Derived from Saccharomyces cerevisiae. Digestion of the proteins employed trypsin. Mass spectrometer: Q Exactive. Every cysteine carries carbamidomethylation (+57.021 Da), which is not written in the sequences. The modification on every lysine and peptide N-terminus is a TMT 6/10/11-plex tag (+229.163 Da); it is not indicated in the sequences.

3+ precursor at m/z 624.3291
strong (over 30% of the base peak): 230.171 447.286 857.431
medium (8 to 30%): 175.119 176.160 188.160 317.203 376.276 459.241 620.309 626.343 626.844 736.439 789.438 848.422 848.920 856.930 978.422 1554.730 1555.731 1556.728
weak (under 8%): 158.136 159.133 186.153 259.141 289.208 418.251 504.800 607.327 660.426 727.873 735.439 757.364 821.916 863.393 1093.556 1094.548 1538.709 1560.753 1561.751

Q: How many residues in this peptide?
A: Its length is 10 residues.

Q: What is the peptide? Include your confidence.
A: STSDNEDCKK (very strong)

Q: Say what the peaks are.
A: 376.276: y1 | 447.286: y3++ | 504.800: y4++ | 626.343: y6++ | 317.203: b1 | 418.251: b2 | 620.309: b4 | 863.393: b6 | 978.422: b7 | 289.208: a1 | 230.171: intact tag | 626.844: y6++ iso1

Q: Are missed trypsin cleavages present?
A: Cleavage did not occur after K9; the total is 1.